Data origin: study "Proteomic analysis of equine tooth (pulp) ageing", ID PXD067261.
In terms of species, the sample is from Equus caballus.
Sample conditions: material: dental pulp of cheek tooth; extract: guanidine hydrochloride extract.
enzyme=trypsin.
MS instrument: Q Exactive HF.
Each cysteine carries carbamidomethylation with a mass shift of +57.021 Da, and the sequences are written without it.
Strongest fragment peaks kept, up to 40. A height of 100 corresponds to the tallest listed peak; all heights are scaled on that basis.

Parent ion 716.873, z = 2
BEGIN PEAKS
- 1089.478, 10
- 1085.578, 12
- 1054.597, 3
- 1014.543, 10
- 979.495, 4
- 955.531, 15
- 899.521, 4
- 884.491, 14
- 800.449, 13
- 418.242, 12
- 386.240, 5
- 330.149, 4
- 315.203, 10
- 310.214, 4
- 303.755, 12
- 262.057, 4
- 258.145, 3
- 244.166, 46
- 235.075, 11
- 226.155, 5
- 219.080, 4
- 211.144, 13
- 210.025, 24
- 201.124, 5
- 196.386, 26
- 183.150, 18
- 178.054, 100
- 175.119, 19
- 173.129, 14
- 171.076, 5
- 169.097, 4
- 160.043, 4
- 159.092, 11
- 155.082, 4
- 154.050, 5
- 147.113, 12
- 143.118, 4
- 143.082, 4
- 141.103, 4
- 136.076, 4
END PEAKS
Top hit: ISM[Oxidation]ADVDLSVAAPK
Confidence: 99%
Chemical formula: C61H105N15O22S
Calculated monoisotopic mass: 1431.7279 Da
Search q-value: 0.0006
Neutral mass: 1431.731 Da
Residues whose order the peaks leave open: I1-S2, D7-V10
Peak identities:
244.166 → y2
173.129 → a2
800.449 → y8
147.113 → y1
1085.578 → y11
315.203 → y3
1014.543 → y10
226.155 → y2-H2O
201.124 → b2
386.240 → y4
899.521 → y9
330.149 → b3-H2O
258.145 → int SVA